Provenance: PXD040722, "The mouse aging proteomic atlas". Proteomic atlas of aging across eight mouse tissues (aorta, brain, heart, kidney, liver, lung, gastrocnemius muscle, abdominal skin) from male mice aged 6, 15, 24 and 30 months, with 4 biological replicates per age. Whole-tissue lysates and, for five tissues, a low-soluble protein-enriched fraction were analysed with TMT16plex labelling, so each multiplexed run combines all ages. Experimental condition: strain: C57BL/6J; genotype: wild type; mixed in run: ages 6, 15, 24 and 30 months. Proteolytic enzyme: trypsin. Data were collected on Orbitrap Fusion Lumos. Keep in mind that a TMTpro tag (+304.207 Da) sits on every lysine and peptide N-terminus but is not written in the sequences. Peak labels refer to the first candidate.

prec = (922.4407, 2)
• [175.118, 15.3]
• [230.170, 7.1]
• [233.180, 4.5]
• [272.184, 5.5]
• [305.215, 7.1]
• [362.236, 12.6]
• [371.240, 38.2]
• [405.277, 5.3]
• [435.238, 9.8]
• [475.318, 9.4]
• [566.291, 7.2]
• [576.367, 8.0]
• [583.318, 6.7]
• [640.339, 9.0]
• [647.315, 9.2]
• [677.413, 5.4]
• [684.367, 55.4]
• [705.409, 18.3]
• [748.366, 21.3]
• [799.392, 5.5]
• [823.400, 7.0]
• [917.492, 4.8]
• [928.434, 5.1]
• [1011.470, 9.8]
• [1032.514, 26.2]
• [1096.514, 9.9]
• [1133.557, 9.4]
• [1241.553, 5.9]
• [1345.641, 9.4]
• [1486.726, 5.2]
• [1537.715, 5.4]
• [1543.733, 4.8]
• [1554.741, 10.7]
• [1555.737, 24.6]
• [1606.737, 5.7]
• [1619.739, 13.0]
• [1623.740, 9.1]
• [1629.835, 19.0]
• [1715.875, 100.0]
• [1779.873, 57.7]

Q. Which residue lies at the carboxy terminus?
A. Arginine, written R.

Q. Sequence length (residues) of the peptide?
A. It has 13 residues.

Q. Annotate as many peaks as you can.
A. y1 = 175.118, y3 = 435.238, y5 = 647.315, y6 = 748.366, b1 = 362.236, b2 = 475.318, b3 = 576.367, b4 = 705.409, b7 = 1096.514, y3-CH4SO = 371.240, y5-CH4SO = 583.318, y6-CH4SO = 684.367, y7-CH4SO = 799.392, y8-CH4SO = 928.434, b6-CH4SO = 917.492, b7-CH4SO = 1032.514, b8-CH4SO = 1133.557, b10-CH4SO = 1345.641, a4 = 677.413, intact tag = 305.215

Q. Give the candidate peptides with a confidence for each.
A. {"GLTEM[Oxidation]EDTPDM[Oxidation]LR": 0.99}

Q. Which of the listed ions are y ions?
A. y1, y3, y5 and y6.

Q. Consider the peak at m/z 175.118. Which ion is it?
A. The peak at m/z 175.118 is y1: the last residue (R), charge 1+.

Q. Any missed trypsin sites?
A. No site was missed.